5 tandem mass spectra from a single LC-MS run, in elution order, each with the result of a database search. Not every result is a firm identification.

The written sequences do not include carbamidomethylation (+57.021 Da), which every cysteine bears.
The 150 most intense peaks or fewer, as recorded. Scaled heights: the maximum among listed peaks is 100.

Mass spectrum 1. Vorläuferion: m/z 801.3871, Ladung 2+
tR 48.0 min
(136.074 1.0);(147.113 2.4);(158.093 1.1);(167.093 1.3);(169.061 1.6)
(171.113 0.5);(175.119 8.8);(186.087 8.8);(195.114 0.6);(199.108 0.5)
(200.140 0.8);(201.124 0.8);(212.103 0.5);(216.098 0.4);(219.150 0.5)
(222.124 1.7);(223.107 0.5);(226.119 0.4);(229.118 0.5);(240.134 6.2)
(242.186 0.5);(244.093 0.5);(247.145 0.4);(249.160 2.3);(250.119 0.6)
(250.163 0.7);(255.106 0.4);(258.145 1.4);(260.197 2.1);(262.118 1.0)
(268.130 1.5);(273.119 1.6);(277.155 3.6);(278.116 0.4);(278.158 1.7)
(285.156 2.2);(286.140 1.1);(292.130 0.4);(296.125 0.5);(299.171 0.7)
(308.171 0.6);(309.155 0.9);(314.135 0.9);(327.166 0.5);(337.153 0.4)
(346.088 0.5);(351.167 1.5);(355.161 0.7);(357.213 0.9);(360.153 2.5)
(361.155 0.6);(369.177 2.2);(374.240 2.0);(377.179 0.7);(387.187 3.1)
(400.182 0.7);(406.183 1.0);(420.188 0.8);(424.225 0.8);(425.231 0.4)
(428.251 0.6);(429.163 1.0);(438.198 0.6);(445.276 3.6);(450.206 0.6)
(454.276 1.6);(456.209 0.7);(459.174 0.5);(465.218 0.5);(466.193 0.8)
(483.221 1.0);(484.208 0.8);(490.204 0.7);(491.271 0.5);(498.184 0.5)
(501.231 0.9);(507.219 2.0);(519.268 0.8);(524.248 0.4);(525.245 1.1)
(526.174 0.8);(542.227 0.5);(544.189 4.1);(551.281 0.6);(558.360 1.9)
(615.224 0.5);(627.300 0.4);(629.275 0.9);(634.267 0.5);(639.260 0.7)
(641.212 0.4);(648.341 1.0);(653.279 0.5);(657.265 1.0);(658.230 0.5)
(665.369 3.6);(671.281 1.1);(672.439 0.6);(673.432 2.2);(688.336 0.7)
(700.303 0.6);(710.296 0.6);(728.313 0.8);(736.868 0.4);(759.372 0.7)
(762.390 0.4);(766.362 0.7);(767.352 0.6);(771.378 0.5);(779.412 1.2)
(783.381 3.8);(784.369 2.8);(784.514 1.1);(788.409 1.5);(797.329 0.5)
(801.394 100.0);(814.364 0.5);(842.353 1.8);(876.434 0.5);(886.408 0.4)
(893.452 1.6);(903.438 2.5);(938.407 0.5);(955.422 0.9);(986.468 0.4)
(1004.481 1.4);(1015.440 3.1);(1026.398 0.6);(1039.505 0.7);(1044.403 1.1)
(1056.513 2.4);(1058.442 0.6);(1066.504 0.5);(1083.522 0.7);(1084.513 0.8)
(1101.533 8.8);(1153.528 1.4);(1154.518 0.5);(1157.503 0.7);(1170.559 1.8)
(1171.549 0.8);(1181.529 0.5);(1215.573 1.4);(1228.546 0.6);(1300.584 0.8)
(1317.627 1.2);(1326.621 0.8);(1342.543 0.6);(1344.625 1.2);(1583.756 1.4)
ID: EKENPTDDDIANLK
Confidence: 0.99
Bond coverage: 12 of 13
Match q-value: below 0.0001
Stretches of unproven order: none
Labelled peaks:
  1101.533 y10
  240.134 b2-H2O
  544.189 int(PTDDD)
  445.276 y4
  387.187 b3
  903.438 y8
  147.113 y1
  369.177 b3-H2O
  260.197 y2
  374.240 y3
  558.360 y5
  788.409 y7
  1004.481 y9
  1215.573 y11
  258.145 b2
  1344.625 y12
  1044.403 b9
  483.221 b4-H2O
  429.163 int(PTDD)
  501.231 b4
  357.213 y3-NH3
  314.135 int(PTD)
  1326.621 y12-H2O
  1084.513 y10-NH3
  484.208 b4-NH3
  1083.522 y10-H2O
  299.171 int(IAN)
  1157.503 b10
  1228.546 b11
  428.251 y4-NH3
  551.281 y10++
  1026.398 b9-H2O
  346.088 int(DDD)
  242.186 y2-H2O
  797.329 b7-NH3
  814.364 b7
  771.378 y7-NH3
  296.125 int(PTD-H2O)
  459.174 int(DDDI)
  886.408 y8-NH3
  736.868 y13++
  986.468 y9-H2O

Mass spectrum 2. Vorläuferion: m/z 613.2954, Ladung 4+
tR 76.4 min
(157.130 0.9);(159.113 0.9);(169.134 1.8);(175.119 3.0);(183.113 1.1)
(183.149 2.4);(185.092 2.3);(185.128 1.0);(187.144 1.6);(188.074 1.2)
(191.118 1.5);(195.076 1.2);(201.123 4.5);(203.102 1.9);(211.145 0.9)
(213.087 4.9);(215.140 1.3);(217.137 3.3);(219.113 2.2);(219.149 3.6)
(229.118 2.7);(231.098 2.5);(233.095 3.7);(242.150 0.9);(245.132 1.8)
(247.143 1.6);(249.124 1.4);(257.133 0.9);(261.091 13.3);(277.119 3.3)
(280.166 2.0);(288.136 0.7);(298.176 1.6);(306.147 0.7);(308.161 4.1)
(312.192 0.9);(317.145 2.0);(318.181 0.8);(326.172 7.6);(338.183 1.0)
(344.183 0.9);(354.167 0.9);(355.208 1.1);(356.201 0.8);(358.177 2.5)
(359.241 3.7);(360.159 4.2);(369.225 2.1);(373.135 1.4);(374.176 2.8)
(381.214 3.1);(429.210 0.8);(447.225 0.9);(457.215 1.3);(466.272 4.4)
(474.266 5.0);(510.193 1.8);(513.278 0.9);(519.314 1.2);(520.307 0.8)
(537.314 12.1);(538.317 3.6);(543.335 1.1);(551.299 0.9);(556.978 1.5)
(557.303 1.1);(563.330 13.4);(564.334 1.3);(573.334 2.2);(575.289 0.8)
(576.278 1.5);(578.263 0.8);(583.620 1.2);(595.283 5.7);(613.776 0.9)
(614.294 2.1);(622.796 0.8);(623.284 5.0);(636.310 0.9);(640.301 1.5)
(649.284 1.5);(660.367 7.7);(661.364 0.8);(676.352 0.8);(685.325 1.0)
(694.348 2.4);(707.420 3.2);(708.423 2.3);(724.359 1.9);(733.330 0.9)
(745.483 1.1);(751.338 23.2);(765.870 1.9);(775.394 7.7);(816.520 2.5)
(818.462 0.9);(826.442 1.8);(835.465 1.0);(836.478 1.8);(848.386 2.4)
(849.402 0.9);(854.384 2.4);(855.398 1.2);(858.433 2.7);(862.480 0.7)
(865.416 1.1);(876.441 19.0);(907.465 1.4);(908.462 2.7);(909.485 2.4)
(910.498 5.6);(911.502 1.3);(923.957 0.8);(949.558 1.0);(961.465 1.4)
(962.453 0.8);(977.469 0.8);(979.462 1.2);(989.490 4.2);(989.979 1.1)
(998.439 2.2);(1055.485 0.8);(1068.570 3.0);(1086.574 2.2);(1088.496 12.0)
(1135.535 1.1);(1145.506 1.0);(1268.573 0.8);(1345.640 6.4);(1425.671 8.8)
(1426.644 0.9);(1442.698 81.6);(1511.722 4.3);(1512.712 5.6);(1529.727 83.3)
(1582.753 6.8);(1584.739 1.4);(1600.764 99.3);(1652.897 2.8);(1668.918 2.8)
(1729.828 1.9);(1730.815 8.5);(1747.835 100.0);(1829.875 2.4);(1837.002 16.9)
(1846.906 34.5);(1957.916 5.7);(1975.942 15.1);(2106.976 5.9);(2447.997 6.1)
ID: ETIMEVFASPTRPHCVEYQR
Confidence: 0.99
Bond coverage: 15 of 19
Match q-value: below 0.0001
Source protein: EF-hand domain-containing protein (g.40042, A0A1B6FG69)
Stretches of unproven order: E1-T2, P13-H14, E17-Q19
Labelled peaks:
  1747.835 y14
  1600.764 y13
  1529.727 y12
  1442.698 y11
  1846.906 y15
  1975.942 y16
  261.091 int(ME)
  1088.496 y8
  1425.671 y11-NH3
  1730.815 y14-NH3
  326.172 b3-H2O
  1582.753 y13-H2O
  1345.640 y10
  2106.976 y17
  595.283 y4
  1957.916 y16-H2O
  1512.712 y12-NH3
  213.087 b2-H2O
  201.123 int(EV-CO)
  1511.722 y12-H2O
  360.159 int(MEV)
  233.095 int(ME-CO)
  219.149 int(VF-CO)
  217.137 int(IM-CO)
  175.119 y1
  374.176 int(IME)
  229.118 int(EV)
  231.098 b2
  1829.875 y15-NH3
  694.348 y5
  854.384 y6
  185.092 int(SP)
  219.113 int(FA)
  1729.828 y14-H2O
  203.102 a2
  245.132 int(IM)
  247.143 int(VF)
  187.144 int(TI-CO)
  191.118 int(FA-CO)
  215.140 int(TI)
  457.215 b4-H2O
  979.462 y16-H2O++
  865.416 y14-H2O++
  355.208 int(PTR)
  685.325 b6-H2O
  447.225 int(EVFA)
  344.183 b3
  923.957 y15++
  622.796 y9++
  318.181 int(VFA)
  578.263 y4-NH3
  288.136 int(FAS-H2O)
  306.147 int(FAS)
Probably co-isolated: DAADHLQPLTDSVDAIR [z=3] - y3 359.241, b4 373.135, y4 474.266, b5 510.193, y5 573.334, y6 660.367, b7 751.338, y7 775.394, b8 848.386, y8 876.441, y10 1086.574

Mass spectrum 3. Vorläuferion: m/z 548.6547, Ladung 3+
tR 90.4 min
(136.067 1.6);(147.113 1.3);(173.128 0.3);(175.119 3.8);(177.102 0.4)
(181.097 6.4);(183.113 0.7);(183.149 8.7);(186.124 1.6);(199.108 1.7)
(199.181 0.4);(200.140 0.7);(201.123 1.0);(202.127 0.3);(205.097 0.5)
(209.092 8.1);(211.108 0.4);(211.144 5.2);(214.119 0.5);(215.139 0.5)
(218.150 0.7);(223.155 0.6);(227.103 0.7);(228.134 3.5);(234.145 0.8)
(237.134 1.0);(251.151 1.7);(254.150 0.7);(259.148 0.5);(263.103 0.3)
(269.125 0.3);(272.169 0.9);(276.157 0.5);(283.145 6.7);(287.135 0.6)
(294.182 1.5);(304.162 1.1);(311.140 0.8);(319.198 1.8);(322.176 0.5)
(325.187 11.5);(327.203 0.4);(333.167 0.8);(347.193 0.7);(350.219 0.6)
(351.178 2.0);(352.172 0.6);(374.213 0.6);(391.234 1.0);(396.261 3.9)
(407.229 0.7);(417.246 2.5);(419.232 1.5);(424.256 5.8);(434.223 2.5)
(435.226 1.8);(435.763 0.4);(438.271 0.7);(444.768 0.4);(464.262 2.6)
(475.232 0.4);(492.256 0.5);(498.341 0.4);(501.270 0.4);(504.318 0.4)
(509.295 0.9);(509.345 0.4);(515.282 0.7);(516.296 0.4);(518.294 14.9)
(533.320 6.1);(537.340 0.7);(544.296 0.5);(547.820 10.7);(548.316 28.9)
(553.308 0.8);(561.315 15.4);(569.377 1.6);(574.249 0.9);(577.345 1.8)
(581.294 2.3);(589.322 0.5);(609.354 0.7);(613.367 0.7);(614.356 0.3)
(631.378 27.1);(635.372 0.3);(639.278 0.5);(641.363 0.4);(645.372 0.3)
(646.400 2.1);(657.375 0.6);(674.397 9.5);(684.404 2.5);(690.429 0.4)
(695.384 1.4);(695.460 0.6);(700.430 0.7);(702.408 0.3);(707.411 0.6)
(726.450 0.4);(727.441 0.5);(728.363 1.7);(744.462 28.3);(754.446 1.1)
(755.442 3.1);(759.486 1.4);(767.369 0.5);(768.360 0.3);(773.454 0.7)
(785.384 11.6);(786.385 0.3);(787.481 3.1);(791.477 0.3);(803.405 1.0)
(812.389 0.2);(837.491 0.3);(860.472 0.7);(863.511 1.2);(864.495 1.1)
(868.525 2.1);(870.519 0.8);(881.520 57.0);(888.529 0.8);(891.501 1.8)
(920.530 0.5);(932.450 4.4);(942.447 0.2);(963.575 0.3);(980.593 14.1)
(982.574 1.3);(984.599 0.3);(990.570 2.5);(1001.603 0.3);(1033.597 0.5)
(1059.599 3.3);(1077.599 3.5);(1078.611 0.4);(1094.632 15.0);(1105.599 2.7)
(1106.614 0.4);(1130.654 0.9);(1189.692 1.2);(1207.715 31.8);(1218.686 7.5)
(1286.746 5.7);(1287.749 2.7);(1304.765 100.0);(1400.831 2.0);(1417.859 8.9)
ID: EPLPLNVHLLTLER
Confidence: 0.99
Bond coverage: 12 of 13
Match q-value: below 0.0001
Source protein: Glycoside hydrolase family 38 central domain-containing protein (g.41821, A0A1B6ERN5)
Stretches of unproven order: E1-P2
Labelled peaks:
  1304.765 y11
  881.520 y7
  1207.715 y10
  744.462 y6
  631.378 y5
  561.315 int(PLNVH)
  1094.632 y9
  518.294 y4
  980.593 y8
  325.187 int(PLN)
  674.397 int(PLNVHL)
  1417.859 y12
  183.149 int(PL-CO)
  209.092 b2-H2O
  424.256 int(PLNV)
  211.144 int(PL)
  175.119 y1
  1077.599 y9-NH3
  464.262 int(LNVH)
  417.246 y3
  351.178 int(NVH)
  1400.831 y12-NH3
  251.151 int(HL)
  199.108 a2
  186.124 int(NV-CO)
  419.232 b4-H2O
  863.511 y7-H2O
  304.162 y2
  864.495 y7-NH3
  237.134 int(VH)
  227.103 b2
  613.367 y5-H2O
  700.430 y12-H2O++
  438.271 int(LPLN)
  350.219 int(VHL)
  287.135 y2-NH3
  223.155 int(HL-CO)
  214.119 int(NV)
  215.139 int(LT)
  322.176 b3-H2O
  727.441 y6-NH3
  726.450 y6-H2O
  501.270 y4-NH3
  327.203 int(LNV)
  1078.611 y9-NH3 iso1
  614.356 b11++
Probably co-isolated: LNLADALIPR [z=2] - b2 228.134, y4 498.341, y5 569.377, y6 684.404, y7 755.442, y8 868.525, y9 982.574

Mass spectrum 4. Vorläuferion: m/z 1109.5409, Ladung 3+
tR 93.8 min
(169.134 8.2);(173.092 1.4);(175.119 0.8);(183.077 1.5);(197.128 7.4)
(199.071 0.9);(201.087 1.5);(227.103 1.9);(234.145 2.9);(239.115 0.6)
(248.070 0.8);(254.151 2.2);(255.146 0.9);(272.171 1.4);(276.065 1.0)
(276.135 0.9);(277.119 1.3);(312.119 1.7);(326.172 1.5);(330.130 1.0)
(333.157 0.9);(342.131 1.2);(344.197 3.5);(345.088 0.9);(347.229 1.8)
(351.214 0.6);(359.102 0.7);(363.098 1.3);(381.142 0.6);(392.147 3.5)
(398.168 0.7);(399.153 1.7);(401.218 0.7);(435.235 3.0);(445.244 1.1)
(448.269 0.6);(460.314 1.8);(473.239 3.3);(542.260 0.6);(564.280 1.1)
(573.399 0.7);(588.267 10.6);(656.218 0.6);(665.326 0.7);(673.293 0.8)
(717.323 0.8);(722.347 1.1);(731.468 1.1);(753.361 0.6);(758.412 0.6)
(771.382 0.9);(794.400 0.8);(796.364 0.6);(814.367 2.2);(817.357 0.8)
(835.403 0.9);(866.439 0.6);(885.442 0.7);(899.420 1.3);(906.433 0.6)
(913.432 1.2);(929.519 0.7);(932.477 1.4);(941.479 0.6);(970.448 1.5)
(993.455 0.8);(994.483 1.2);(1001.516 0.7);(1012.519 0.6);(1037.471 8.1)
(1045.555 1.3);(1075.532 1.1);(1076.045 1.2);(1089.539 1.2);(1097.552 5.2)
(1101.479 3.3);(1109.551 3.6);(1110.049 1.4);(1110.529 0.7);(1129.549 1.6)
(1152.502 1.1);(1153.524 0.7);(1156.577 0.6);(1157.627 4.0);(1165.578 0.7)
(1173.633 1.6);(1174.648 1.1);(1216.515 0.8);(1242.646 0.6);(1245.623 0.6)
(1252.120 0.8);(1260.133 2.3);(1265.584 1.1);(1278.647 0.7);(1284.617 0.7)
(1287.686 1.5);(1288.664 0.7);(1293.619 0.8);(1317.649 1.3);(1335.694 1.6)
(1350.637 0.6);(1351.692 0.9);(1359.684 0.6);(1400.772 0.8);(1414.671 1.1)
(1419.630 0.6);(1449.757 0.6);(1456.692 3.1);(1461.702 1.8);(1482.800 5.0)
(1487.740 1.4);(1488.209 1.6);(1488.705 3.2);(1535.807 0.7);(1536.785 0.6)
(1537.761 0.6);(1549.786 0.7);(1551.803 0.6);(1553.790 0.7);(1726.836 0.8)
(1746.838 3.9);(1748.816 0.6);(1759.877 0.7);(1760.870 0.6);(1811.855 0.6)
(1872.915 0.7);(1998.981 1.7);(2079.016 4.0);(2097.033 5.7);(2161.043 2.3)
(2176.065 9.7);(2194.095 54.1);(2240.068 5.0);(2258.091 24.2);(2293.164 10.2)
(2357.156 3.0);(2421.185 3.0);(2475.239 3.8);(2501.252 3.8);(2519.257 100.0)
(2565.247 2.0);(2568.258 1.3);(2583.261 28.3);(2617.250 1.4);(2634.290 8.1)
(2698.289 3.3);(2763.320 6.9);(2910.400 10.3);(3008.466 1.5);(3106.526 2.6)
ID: GVPVFEDPEVPPPRPTSPVLDM(+15.99)ASMTEYPR
Confidence: 0.60
Competing matches: GVPVFEDPEVPPPRPTSPVLDMASM(+15.99)TEYPR, 0.30
Labelled peaks (top candidate):
  2519.257 y23-CH4SO
  2194.095 y20-CH4SO
  2583.261 y23
  2258.091 y20
  588.267 int(PVFED)
  2910.400 y26-CH4SO
  2293.164 y21-CH4SO
  2634.290 y24-CH4SO
  1037.471 y9-CH4SO
  2763.320 b26
  2097.033 y19-CH4SO
  1097.552 y20-CH4SO++
  2240.068 y20-H2O
  1746.838 y16-CH4SO
  344.197 int(PVF)
  392.147 int(FED)
  1101.479 y9
  2698.289 y24
  473.239 int(PVFE)
  2357.156 y21
  435.235 y3
  3106.526 y28-CH4SO
  2161.043 y19
  254.151 b3
  2565.247 y23-H2O
  1461.702 y13-CH4SO
  1129.549 y20++
  970.448 b9
  326.172 int(PEV)
  272.171 y2
  342.131 int(EDP)
  564.280 y4
  1152.502 y10-CH4SO
  1265.584 y11-CH4SO
  255.146 y2-NH3
  175.119 y1
  1216.515 y10
  665.326 y5
  796.364 y6
  1245.623 b12-H2O
  941.479 b18-NH3++
  448.269 int(PPPR)
  351.214 int(PPR)

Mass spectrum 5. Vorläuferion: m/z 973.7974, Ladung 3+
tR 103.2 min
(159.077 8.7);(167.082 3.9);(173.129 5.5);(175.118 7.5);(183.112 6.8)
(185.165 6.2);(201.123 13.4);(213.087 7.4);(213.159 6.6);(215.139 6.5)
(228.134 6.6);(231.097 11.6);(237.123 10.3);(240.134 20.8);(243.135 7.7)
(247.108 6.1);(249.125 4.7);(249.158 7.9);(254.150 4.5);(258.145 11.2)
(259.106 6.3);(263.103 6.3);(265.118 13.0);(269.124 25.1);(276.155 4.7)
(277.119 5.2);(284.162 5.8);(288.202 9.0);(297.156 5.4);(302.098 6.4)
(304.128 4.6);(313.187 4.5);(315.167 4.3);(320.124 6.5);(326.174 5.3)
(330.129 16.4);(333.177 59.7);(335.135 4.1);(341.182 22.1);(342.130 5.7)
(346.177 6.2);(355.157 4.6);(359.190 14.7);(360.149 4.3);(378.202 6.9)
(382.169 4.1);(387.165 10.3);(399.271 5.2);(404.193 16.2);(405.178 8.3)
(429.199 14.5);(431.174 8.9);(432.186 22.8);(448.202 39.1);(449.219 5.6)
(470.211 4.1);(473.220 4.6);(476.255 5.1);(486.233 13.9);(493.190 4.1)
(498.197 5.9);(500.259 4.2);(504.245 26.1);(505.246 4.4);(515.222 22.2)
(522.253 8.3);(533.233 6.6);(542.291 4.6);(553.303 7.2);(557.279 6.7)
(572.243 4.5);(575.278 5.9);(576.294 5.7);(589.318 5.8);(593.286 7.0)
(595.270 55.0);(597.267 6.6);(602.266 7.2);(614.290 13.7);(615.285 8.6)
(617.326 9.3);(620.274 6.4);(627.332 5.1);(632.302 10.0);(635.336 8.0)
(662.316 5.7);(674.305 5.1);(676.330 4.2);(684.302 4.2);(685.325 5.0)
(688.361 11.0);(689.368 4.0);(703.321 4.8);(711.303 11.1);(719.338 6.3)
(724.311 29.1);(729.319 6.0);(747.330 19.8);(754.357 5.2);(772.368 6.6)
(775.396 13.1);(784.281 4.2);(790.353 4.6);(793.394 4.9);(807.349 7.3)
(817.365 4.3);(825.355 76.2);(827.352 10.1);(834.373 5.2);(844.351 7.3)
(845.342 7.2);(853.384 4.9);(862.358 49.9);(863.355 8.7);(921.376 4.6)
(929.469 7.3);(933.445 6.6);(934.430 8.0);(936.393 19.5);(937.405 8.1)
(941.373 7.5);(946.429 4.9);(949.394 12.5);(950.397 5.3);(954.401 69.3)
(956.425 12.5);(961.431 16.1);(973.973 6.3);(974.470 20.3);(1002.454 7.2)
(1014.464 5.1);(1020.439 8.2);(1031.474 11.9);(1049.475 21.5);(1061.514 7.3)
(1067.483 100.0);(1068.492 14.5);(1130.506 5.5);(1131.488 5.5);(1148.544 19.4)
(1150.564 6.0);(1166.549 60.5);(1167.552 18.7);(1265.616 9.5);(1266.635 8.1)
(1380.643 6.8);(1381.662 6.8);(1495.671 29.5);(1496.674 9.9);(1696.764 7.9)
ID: GTVTYIASPGNYTVDDVVLETEFDGEK
Confidence: 0.99
Bond coverage: 18 of 26
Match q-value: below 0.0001
Source protein: H(+)-transporting two-sector ATPase (g.32260, A0A1B6FJR4)
Stretches of unproven order: G1-T2, A7-N11, Y12-V14, E26-K27
Labelled peaks:
  1067.483 y9
  825.355 y7
  954.401 y8
  1166.549 y10
  333.177 y3
  595.270 y5
  448.202 y4
  1495.671 y13
  724.311 y6
  504.245 b5-H2O
  269.124 int(PGN)
  432.186 int(PGNY)
  341.182 b4-H2O
  1049.475 y9-H2O
  240.134 b3-H2O
  936.393 y8-H2O
  1148.544 y10-H2O
  1167.552 y10 iso1
  330.129 int(VDD)
  359.190 b4
  429.199 int(VDDV)
  1068.492 y9 iso1
  201.123 int(TV)
  775.396 b8-H2O
  265.118 int(TY)
  231.097 int(ET)
  258.145 b3
  688.361 b7-H2O
  237.123 int(TY-CO)
  632.302 int(PGNYTV)
  1496.674 y13 iso1
  1265.616 y11
  617.326 b6-H2O
  431.174 y4-NH3
  159.077 b2
  522.253 b5
  635.336 b6
  243.135 int(LE)
  213.087 int(ET-H2O)
  807.349 y7-H2O
  929.469 b10-H2O
  1061.514 b11
  378.202 int(TYI)
  183.112 int(TV-H2O)
  1380.643 y12
  533.233 int(PGNYT)
  213.159 int(VL)
  215.139 int(LE-CO)
  320.124 int(FDG)
  302.098 int(DGE)
  263.103 int(FD)
  259.106 int(EF-H2O)
  185.165 int(VL-CO)
  247.108 int(TY-H2O)
  173.129 int(TV-CO)
  277.119 int(EF)
  276.155 y2
  473.220 int(LETE)
  505.246 b5-H2O iso1
  315.167 y3-H2O
  335.135 int(GNY)
  493.190 int(TEFD)
  689.368 b7-H2O iso1

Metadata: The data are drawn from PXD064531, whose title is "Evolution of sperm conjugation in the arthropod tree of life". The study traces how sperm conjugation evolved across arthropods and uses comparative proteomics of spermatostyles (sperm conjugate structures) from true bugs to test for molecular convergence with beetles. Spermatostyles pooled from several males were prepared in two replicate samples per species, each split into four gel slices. Sample conditions: organism: Cuerna striata; material: spermatostyles (pooled from several males); extract: SDS-PAGE gel slice, in-gel tryptic digest; fraction: gel slice 2. The peptides come from proteins digested with trypsin. MS used: Orbitrap Fusion Lumos.